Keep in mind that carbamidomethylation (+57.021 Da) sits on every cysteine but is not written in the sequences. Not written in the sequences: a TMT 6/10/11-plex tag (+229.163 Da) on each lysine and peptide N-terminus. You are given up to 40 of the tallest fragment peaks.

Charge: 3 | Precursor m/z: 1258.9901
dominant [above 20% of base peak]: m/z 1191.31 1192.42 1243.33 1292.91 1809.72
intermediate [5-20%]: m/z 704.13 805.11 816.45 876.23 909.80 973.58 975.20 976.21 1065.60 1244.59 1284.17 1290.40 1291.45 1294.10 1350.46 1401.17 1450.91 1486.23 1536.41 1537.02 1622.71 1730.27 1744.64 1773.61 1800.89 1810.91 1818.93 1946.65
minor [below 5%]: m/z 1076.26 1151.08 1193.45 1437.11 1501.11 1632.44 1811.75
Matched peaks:
704.13: b6
805.11: b7
816.45: y12 2+
876.23: b8
973.58: y16 2+
975.20: b9
976.21: b9 iso1
1065.60: y18 2+
1076.26: b10
1151.08: y20 2+
1191.31: b11
1192.42: b11 iso1
1243.33: y22 2+
1290.40: b12
1291.45: b12 iso1
1292.91: y23 2+
1350.46: y24 2+
1401.17: y25 2+
1486.23: y27 2+
1501.11: b28 2+
1536.41: y28 2+
1744.64: b32 2+
1800.89: b33 2+
Candidates, best first:
  SGASTATAVTDVPSGNLAGAGEAGKLEEVMQELR	0.99
Mods: only the fixed ones; Chemical formula: C153[13C]8H270N42[15N]2O57S; Mass error: -0.7 ppm; Explained intensity: 73%; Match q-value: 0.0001; Protein's organism: Mus musculus; Precursor neutral mass: 3773.948 Da; Order not shown by the fragments: S1-A6, P13-S14, G15-N16, L17-A18, G19-E22, A23-E28, V29-E32

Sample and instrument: In terms of species, the sample is from Mus musculus. Protein cleavage by trypsin. Fragmentation was done with CID. Fragment masses are of low resolution, good to about 0.5 m/z.